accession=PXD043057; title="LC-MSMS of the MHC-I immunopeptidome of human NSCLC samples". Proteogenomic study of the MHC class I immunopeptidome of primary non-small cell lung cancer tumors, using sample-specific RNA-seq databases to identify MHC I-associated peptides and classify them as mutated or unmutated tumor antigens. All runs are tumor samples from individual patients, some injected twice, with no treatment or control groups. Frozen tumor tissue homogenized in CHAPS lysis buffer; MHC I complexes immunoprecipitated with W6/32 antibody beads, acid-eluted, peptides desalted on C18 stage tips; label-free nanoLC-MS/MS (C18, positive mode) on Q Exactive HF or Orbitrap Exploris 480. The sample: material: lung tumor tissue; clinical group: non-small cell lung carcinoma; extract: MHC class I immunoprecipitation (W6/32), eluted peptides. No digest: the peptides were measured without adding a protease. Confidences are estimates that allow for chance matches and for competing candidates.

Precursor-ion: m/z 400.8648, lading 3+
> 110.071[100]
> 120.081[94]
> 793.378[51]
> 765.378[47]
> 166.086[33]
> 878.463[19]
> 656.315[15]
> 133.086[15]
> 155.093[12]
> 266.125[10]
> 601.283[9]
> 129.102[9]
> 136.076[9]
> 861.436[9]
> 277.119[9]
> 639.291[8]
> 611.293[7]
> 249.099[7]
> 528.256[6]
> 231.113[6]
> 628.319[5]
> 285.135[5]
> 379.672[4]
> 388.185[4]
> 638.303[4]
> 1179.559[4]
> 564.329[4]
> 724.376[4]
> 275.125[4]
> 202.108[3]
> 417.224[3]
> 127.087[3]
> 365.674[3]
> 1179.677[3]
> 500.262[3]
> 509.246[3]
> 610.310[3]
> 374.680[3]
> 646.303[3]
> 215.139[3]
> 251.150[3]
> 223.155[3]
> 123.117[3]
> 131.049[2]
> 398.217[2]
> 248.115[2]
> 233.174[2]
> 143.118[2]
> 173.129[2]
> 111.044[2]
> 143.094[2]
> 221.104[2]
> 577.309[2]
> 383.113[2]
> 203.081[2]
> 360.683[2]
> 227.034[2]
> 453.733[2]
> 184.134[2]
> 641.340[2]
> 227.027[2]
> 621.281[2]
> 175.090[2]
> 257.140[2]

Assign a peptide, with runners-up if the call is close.
HQKDFHLEF
Chance of being right: 99%

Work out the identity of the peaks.
immonium H at 110.071; immonium F at 120.081; y1 at 166.086; int(HL-CO) at 223.155; b2-H2O at 248.115; b2-NH3 at 249.099; int(HL) at 251.150; int(FH-CO) at 257.140; b2 at 266.125; y2-H2O at 277.119; int(FH) at 285.135; b6-H2O^2+ at 388.185; int(FHL) at 398.217; b7^2+ at 453.733; b4 at 509.246; int(KDFH) at 528.256; a5 at 628.319; b5-H2O at 638.303; b5-NH3 at 639.291; b5 at 656.315; a6 at 765.378; b6 at 793.378

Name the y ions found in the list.
y1.

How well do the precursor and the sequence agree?
The theoretical m/z is 400.8647, which gives an error of +0.2 ppm.